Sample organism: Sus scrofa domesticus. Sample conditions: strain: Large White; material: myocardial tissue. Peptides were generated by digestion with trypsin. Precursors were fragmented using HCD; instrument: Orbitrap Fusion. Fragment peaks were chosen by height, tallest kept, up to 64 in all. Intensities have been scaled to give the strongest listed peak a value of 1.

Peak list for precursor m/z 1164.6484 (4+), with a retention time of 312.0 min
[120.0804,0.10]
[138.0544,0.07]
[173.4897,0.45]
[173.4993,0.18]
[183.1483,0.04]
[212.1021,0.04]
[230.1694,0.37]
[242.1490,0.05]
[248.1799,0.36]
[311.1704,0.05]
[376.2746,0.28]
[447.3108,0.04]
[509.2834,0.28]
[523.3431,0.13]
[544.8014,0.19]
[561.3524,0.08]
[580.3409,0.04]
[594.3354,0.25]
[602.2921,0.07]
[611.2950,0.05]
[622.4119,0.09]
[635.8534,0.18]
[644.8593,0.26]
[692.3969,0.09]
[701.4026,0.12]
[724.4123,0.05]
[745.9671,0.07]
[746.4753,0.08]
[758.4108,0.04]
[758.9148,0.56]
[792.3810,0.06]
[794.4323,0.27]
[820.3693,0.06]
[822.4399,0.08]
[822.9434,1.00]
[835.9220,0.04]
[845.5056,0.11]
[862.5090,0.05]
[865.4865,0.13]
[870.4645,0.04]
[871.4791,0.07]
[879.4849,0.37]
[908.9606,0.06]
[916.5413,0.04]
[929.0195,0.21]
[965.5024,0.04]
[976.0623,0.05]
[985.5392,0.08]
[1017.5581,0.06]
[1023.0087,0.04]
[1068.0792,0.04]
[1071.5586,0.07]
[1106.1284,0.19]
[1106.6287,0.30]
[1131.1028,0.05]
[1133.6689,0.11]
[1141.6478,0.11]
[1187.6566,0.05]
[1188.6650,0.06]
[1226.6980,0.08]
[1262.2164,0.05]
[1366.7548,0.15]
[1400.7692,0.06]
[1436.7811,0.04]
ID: (+229.16)-DK(+229.16)EADAVTLDAGLVFEAGLAPYNLK(+229.16)PVVAEFYGQK(+229.16)
Match confidence: 0.99
Mods: a TMT 6/10/11-plex tag on the N-terminus, a TMT 6/10/11-plex tag on K2, a TMT 6/10/11-plex tag on K25 and a TMT 6/10/11-plex tag on K35
Calculated monoisotopic mass: 4654.5710 Da
Matched intensity: 69%
Bonds covered: 23 of 34
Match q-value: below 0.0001
Measured neutral mass: 4654.564 Da
Residues the ladder does not order: D1-D5, F15-E16, P21-Y22, N23-L24, P26-V28, A29-E30, G33-Q34
Labelled peaks: 120.0804 is imm(F) | 230.1694 is whole tag | 242.1490 is int(AGL) | 376.2746 is y1 | 509.2834 is b5++ | 544.8014 is b6++ | 561.3524 is y3 | 594.3354 is b7++ | 635.8534 is b8-H2O++ | 644.8593 is b8++ | 692.3969 is b9-H2O++ | 701.4026 is b9++ | 724.4123 is y4 | 758.9148 is b10++ | 794.4323 is b11++ | 822.9434 is b12++ | 845.5056 is int(PYNLK(+229.16)) | 862.5090 is y11++ | 871.4791 is y5 | 879.4849 is b13++ | 929.0195 is b14++ | 976.0623 is y13++ | 1017.5581 is b5 | 1071.5586 is y7 | 1106.1284 is y15++ | 1106.6287 is y15++ isotope | 1131.1028 is b18++ | 1141.6478 is y16++ | 1187.6566 is b7 | 1188.6650 is b7 isotope | 1226.6980 is y18++ | 1262.2164 is y19++ | 1366.7548 is y10